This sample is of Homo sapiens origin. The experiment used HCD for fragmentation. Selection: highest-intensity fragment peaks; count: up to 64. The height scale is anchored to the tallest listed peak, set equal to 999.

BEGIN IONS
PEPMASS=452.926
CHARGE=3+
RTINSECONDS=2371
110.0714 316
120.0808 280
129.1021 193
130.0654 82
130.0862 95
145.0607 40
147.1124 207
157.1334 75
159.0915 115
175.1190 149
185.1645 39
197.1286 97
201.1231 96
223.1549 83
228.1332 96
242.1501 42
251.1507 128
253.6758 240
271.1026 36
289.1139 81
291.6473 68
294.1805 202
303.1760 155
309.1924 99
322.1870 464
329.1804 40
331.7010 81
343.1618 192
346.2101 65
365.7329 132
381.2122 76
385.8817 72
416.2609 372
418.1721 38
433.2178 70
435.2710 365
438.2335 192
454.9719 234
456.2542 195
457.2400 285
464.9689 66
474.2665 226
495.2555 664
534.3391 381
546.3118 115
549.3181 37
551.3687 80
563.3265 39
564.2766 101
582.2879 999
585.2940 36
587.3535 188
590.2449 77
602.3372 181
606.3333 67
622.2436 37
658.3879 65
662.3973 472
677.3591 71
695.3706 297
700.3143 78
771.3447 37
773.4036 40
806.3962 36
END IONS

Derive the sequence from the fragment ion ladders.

The precursor, m/z 452.926 with charge state 3+, has neutral mass 1355.756 Da.

y ladder (C-terminus first), start = water + proton (19.018):
y1 147.1124: +128.0946 = K
y2 294.1805: +147.0681 = F
y3 381.2122: +87.0317 = S
y4 438.2335: +57.0213 = G
y5 495.2555: +57.0220 = G
y6 582.2879: +87.0324 = S
y7 695.3706: +113.0827 = L/I
Last y ion to whole peptide (MH+): 661.39 = residues not identified by this step

Here is the b series, read from the N-terminus and starting from a proton (1.007):
b? 322.1870: +321.1797 = residues not identified by this step
b? 435.2710: +113.0840 = L/I
b? 534.3391: +99.0681 = V
b? 662.3973: +128.0582 = Q

So far the sequence reads [321.1797]LVQLSGGSFK, with masses in place of the unread parts. L = Leu or Ile.

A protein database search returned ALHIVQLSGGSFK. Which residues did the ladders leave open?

ALH weighs 321.180, for the gap of 321.1797.
Its calculated mass is 1355.756 Da, and the precursor gives 1355.756.

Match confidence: 0.99
Assignments: 110.0714 = Imm-H | 120.0808 = Imm-F | 129.1021 = y1-H2O | 130.0862 = y1-NH3 | 145.0607 = SG internal | 147.1124 = y1 | 157.1334 = a2 | 201.1231 = LS internal | 223.1549 = LH-CO internal | 228.1332 = VQ internal | 242.1501 = QL internal | 251.1507 = LH internal | 289.1139 = SGGS internal | 291.6473 = y6 2+ | 294.1805 = y2 | 322.1870 = b3 | 329.1804 = QLS internal | 331.7010 = b6 2+ | 381.2122 = y3 | 435.2710 = b4 | 438.2335 = y4 | 495.2555 = y5 | 534.3391 = b5 | 564.2766 = y6-H2O | 582.2879 = y6 | 662.3973 = b6 | 677.3591 = y7-H2O | 695.3706 = y7 | 806.3962 = y8-NH3